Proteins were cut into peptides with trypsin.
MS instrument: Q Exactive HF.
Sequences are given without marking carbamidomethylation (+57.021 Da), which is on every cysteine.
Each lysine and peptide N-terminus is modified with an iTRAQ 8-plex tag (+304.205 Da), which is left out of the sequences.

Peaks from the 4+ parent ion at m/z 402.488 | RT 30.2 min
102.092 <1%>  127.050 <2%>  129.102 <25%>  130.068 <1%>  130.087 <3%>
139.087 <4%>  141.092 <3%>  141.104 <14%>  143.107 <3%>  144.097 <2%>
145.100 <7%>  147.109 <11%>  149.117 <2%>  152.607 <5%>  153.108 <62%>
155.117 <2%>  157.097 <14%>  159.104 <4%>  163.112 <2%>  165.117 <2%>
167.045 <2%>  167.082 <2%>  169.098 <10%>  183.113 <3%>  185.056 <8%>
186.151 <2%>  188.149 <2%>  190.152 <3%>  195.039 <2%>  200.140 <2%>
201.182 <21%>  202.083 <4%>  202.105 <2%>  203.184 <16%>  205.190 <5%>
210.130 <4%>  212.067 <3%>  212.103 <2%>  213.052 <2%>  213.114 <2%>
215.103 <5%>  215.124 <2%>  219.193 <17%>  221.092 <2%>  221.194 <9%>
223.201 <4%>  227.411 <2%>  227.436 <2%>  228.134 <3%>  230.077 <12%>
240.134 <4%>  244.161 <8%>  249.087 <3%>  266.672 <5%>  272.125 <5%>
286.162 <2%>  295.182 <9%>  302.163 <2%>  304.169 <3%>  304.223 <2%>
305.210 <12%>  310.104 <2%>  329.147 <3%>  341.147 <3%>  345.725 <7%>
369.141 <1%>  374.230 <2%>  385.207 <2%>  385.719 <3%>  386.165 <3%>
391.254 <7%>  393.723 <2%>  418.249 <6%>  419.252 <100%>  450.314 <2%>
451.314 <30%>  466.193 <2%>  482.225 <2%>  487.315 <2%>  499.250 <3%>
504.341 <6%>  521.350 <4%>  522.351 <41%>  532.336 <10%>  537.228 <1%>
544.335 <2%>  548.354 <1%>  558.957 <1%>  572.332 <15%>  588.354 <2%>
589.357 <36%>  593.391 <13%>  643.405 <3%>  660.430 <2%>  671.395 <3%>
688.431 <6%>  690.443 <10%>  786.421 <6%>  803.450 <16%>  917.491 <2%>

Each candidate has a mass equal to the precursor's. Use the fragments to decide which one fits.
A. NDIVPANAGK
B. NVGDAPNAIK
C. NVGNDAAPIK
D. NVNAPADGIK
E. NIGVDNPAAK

E, sequence NIGVDNPAAK. The b and y ions that match come to 2 for A, 2 for B, 2 for C, 2 for D and 11 for E.

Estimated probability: 99%
Fragment annotation: [(419.25, "b1"), (522.35, "y2"), (589.36, "b3"), (451.31, "y1"), (129.10, "internal GV-CO"), (803.45, "b5"), (572.33, "b3-NH3"), (157.10, "internal GV"), (593.39, "y3"), (230.08, "internal DN"), (305.21, "cleaved tag"), (532.34, "b2"), (690.44, "y4"), (169.10, "internal PA"), (391.25, "a1"), (345.73, "y4++"), (688.43, "b4"), (504.34, "a2"), (786.42, "b5-NH3"), (215.10, "internal VD"), (240.13, "internal PAA"), (202.08, "internal DN-CO"), (671.40, "b4-NH3"), (386.17, "internal GVDN"), (917.49, "b6"), (385.21, "internal IGVD"), (660.43, "a4"), (212.10, "internal NP")]